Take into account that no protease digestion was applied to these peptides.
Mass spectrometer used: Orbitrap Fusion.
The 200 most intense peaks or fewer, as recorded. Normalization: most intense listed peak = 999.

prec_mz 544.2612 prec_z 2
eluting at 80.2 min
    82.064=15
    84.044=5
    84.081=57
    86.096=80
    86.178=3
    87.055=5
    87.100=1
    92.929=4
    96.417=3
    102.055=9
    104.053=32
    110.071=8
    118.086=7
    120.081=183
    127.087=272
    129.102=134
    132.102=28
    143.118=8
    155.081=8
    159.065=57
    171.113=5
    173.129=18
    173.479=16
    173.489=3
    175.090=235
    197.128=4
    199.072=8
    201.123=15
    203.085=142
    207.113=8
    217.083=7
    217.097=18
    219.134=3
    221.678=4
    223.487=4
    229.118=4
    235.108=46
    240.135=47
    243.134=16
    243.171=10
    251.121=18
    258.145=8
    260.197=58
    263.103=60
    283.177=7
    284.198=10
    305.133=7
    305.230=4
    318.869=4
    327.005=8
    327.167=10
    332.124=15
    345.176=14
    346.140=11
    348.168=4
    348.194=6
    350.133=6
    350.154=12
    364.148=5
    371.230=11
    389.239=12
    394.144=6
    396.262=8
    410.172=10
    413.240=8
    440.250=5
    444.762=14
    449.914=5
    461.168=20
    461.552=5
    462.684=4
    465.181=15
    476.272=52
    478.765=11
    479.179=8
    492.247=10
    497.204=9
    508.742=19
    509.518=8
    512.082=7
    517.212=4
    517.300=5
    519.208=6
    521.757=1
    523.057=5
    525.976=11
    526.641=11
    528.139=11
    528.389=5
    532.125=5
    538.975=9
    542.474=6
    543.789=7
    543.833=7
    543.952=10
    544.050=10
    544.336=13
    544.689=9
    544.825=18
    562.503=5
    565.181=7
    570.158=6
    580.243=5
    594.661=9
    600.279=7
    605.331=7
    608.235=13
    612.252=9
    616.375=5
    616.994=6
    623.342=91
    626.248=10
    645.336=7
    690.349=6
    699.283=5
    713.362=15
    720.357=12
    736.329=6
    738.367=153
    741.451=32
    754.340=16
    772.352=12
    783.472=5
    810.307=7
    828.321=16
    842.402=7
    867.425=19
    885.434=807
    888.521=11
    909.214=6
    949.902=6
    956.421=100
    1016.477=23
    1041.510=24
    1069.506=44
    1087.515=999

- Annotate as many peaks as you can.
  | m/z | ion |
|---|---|
| 132.102 | y1 |
| 260.197 | y2 |
| 389.239 | y3 |
| 476.272 | y4 |
| 623.342 | y5 |
| 738.367 | y6 |
| 885.434 | y7 |
| 1016.477 | y8 |
| 508.742 | y8++ |
| 203.085 | b2 |
| 350.154 | b3 |
| 465.181 | b4 |
| 612.252 | b5 |
| 699.283 | b6 |
| 828.321 | b7 |
| 956.421 | b8 |
| 243.171 | y2-NH3 |
| 371.230 | y3-H2O |
| 605.331 | y5-H2O |
| 720.357 | y6-H2O |
| 867.425 | y7-H2O |
| 810.307 | b7-H2O |
| 175.090 | a2 |
| 1087.515 | p |
| 199.072 | int. SE-H2O |
| 207.113 | int. FS-CO |
| 217.083 | int. SE |
| 217.097 | int. FS-H2O |
| 235.108 | int. FS |
| 240.135 | int. EK-H2O |
| 258.145 | int. EK |
| 263.103 | int. FD |
| 327.167 | int. SEK-H2O |
| 332.124 | int. DFS-H2O |
| 345.176 | int. SEK |
| 346.140 | int. FSE-H2O |
| 350.133 | int. DFS |
| 364.148 | int. FSE |
| 394.144 | int. MFD |
| 410.172 | int. FDF |
| 479.179 | int. DFSE |
| 492.247 | int. FSEK |
| 497.204 | int. FDFS |
| 84.044 | imm E-H2O |
| 84.081 | imm K-NH3 |
| 86.096 | imm L/I |
| 102.055 | imm E |
| 104.053 | imm M |
| 120.081 | imm F |
| 87.100 | imm L/I isotope |

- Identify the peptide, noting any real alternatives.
  AMFDFSEKL
Confidence: 0.99

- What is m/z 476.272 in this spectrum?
  m/z 476.272, ion y4, the last 4 residues (SEKL), charge 1+.